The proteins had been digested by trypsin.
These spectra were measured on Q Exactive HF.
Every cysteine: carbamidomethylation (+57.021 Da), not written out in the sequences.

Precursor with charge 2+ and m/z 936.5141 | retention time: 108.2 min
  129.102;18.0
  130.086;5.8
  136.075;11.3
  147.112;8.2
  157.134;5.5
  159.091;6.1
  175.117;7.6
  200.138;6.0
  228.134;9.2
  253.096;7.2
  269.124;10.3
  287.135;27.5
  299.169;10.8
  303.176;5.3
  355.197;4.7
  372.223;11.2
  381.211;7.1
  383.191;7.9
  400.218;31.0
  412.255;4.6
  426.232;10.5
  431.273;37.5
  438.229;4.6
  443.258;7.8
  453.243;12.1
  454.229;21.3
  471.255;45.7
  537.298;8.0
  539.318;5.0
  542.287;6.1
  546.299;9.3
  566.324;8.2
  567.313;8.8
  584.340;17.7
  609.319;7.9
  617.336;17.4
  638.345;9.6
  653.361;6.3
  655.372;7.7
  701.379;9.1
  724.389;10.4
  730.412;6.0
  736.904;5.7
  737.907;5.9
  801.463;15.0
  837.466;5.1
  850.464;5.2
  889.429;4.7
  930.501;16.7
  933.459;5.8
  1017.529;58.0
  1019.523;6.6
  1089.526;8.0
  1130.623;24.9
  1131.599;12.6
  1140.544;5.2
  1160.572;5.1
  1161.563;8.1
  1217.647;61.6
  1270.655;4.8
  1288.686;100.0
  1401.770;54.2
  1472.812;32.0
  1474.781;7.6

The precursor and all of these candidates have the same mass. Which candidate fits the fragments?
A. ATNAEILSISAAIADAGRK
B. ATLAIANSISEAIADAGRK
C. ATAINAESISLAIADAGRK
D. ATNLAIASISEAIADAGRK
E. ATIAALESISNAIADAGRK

(D)
Count of matched b and y ions: 8 for A, 13 for B, 11 for C, 22 for D and 7 for E.

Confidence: 0.99
Annotation: 147.112 [y1] | 431.273 [y4] | 546.299 [y5] | 617.336 [y6] | 730.412 [y7] | 801.463 [y8] | 930.501 [y9] | 1017.529 [y10] | 1130.623 [y11] | 1217.647 [y12] | 609.319 [y12^2+] | 1288.686 [y13] | 1401.770 [y14] | 701.379 [y14^2+] | 1472.812 [y15] | 736.904 [y15^2+] | 850.464 [y17^2+] | 287.135 [b3] | 400.218 [b4] | 471.255 [b5] | 584.340 [b6] | 655.372 [b7] | 129.102 [y1-H2O] | 130.086 [y1-NH3] | 1270.655 [y13-H2O] | 269.124 [b3-H2O] | 383.191 [b4-NH3] | 453.243 [b5-H2O] | 454.229 [b5-NH3] | 566.324 [b6-H2O] | 567.313 [b6-NH3] | 638.345 [b7-NH3] | 724.389 [b8-H2O] | 372.223 [a4] | 443.258 [a5] | 200.138 [int(NL-CO)] | 228.134 [int(NL)] | 299.169 [int(NLA)] | 412.255 [int(NLAI)]